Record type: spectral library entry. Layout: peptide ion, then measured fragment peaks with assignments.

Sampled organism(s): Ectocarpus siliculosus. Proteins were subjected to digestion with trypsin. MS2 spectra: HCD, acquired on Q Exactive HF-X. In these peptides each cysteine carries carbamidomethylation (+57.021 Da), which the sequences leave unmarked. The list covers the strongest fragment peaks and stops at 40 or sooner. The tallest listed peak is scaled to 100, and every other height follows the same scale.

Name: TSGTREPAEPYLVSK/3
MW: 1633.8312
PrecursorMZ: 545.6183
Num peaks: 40
116.071 19
120.081 71
127.087 16
129.103 100 y(1)-18
130.087 21 y(1)-17
131.082 17
136.076 31 Imm-Y
143.082 15
147.113 38 y(1)
158.093 41
159.076 14
161.092 51 a(2)
175.119 51
177.103 41
186.088 33
189.087 27 b(2)
197.129 15
210.025 23
218.151 16
234.146 33 y(2)
288.203 24
333.216 17 y(3)
346.180 18
353.711 26 y(6)^2
449.722 19
483.238 26
514.244 20
533.269 17
534.273 19
646.353 21
647.357 34
660.298 24
706.416 51 y(6)
723.884 44 y(13)^2
724.385 44 y(13)^2 iso1
767.402 36 y(14)^2
800.390 18 b(8)
817.463 30
904.493 49
929.439 15 b(9)
Certainty: 0.99

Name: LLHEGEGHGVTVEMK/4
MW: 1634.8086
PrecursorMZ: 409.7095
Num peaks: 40
120.081 100
129.102 46 y(1)-18
130.087 20 y(1)-17
136.076 20
147.113 29 y(1)
162.092 17
175.119 9
185.093 11
199.180 9 a(2)
207.113 49
213.088 12
215.136 13
234.123 8
235.108 20
251.150 20
278.153 31 y(2)
303.177 8
328.114 10
331.498 24
352.641 11
389.185 18 y(3)-18
390.210 26
390.704 12
391.207 13
397.306 8
407.195 10 y(3)
448.219 14
465.725 21 b(9)^2
470.554 11 y(13)^3
496.744 51
509.236 9
537.279 34
540.258 13
556.777 12 b(11)-18^2
607.309 13 y(5)
627.794 9 y(12)-18^2
665.374 9
763.405 12 y(7)
780.399 13
895.424 13
Certainty: 0.99